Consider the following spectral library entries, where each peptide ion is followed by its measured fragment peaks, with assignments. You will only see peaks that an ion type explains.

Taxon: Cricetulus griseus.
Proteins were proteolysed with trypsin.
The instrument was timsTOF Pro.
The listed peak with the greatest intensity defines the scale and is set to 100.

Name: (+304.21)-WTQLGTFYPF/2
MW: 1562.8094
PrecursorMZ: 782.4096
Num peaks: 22
120.082 100 imm. F
136.077 78 imm. Y
166.088 8 y1
263.138 28 y2
426.200 9 y3
463.297 6 a1
491.290 22 b1
574.331 7 b2-H2O
592.338 22 b2
692.402 6 a3
702.386 5 b3-H2O
720.396 73 b3
805.486 7 a4
833.482 38 b4
890.503 30 b5
963.557 7 a6
973.541 33 b6-H2O
991.548 56 b6
1110.623 10 a7
1120.612 11 b7-H2O
1138.622 22 b7
1301.687 4 b8
Reliability: 0.99

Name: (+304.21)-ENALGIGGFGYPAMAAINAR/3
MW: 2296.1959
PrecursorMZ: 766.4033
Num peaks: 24
120.082 100 imm. F
136.076 68 imm. Y
141.103 47 PA-CO internal
158.090 25 y1-NH3
169.098 46 PA internal
228.135 8 IN internal
371.171 8 PAMA internal
434.256 12 b1
544.319 13 y5
548.298 11 b2
591.339 8 a3
615.354 10 y6
619.336 41 b3
704.427 6 a4
714.406 4 b4-H2O
732.418 29 b4
746.396 17 y7
789.440 82 b5
817.437 25 y8
897.467 5 y9-NH3
902.523 6 b6
914.486 100 y9
1016.574 14 b8
1134.572 9 y11
Reliability: 0.99

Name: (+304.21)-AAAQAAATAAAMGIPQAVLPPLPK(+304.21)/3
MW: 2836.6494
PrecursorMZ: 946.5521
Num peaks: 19
297.154 2 PQA internal
396.225 8 GIPQ internal
509.310 8 PQAVL internal
518.324 2 b3
548.372 29 y2
646.389 6 b4
661.449 2 y3
717.426 12 b5
758.507 11 y4
788.464 8 b6
855.560 100 y5
859.499 21 b7
943.534 5 b8-NH3
960.544 4 b8
968.644 5 y6
1031.571 13 b9
1084.591 2 b10-H2O
1173.656 26 b11
1363.847 2 y10
Reliability: 0.99